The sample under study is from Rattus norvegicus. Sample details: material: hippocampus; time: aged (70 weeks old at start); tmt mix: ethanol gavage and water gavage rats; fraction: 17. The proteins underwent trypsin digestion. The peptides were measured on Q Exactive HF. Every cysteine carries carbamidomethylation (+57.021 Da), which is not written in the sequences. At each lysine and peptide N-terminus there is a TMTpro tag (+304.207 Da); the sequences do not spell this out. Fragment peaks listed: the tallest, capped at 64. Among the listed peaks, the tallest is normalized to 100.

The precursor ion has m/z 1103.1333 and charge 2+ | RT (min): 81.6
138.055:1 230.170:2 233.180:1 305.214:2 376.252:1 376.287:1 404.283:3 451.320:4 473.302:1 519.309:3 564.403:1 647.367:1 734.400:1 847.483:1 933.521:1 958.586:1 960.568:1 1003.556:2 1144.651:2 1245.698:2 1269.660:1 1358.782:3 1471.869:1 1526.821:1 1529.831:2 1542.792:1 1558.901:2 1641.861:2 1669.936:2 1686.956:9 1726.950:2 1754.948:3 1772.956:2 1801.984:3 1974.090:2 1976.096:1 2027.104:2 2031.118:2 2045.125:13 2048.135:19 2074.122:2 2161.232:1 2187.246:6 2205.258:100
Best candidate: VDQSILTGESVSVIK plus a sodium ion in place of a proton (+21.982 Da), site not determined - 0.90
Precursor neutral mass: 2204.252 Da
Ions assigned: y(1) (451.320), y(2) (564.403), y(8) (1144.651), y(9) (1245.698), y(10) (1358.782), y(11) (1471.869), y(12) (1558.901), y(13) (1686.956), y(14) (1801.984), b(1) (404.283), b(2) (519.309), b(3) (647.367), b(4) (734.400), b(5) (847.483), b(6) (960.568), b(9) (1269.660), b(12) (1542.792), b(13) (1641.861), b(14) (1754.948), y(13)-NH3 (1669.936), a(1) (376.287), a(14) (1726.950), parent (2205.258), whole tag (305.214)